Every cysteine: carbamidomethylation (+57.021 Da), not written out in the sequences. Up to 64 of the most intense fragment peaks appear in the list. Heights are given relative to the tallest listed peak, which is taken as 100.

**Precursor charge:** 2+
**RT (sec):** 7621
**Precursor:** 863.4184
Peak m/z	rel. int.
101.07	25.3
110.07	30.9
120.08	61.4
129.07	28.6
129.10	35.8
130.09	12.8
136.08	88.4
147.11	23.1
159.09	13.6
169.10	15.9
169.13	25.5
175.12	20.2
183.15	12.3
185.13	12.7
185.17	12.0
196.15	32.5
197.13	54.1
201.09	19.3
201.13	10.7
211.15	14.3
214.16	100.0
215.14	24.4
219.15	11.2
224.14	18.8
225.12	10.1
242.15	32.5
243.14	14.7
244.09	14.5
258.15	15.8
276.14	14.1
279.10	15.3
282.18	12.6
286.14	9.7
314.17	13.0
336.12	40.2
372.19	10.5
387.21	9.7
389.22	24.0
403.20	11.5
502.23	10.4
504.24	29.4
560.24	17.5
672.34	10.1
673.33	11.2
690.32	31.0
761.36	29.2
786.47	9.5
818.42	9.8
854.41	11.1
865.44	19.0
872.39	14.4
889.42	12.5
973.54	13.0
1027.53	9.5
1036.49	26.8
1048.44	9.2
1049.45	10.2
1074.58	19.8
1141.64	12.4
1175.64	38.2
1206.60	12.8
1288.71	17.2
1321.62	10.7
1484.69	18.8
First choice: QIYDGLFQAWDNQK [99%]
Elemental formula: C79H112N20O24; Calculated monoisotopic mass: 1724.8158 Da; Precursor mass error: +3.7 ppm; Matched intensity: 59%; Cleavages seen: 10 of 13; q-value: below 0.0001; Protein's organism: Candida albicans; Residues the ladder does not order: Q1-I2, G5-L6, N12-Q13
Fragment annotation: 101.07 a1 | 120.08 imm F | 129.10 y1-18 | 130.09 y1-17 | 136.08 imm Y | 147.11 y1 | 159.09 imm W | 214.16 a2 | 224.14 b2-18 | 225.12 b2-17 | 242.15 b2 | 258.15 y2-17 | 276.14 int(FQ) | 279.10 int(YD) | 286.14 int(DGL) | 336.12 int(YDG) | 372.19 y3-17 | 387.21 b3-18 | 389.22 y3 | 502.23 b4-18 | 504.24 y4 | 560.24 b5-17 | 672.34 b6-18 | 673.33 b6-17 | 690.32 y5 | 761.36 y6 | 854.41 prec-18^2 | 872.39 y7-17 | 889.42 y7 | 1036.49 y8 | 1206.60 y10 | 1321.62 y11 | 1484.69 y12

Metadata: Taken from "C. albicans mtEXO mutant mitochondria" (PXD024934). Sampled organism(s): Candida albicans. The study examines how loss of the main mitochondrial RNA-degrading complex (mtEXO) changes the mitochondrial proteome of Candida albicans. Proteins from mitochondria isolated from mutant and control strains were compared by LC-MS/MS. Recorded for this sample: material: isolated mitochondria; extract: FASP trypsin digest. enzyme=trypsin. Fragmentation was carried out by HCD, with LTQ Orbitrap Elite as the instrument.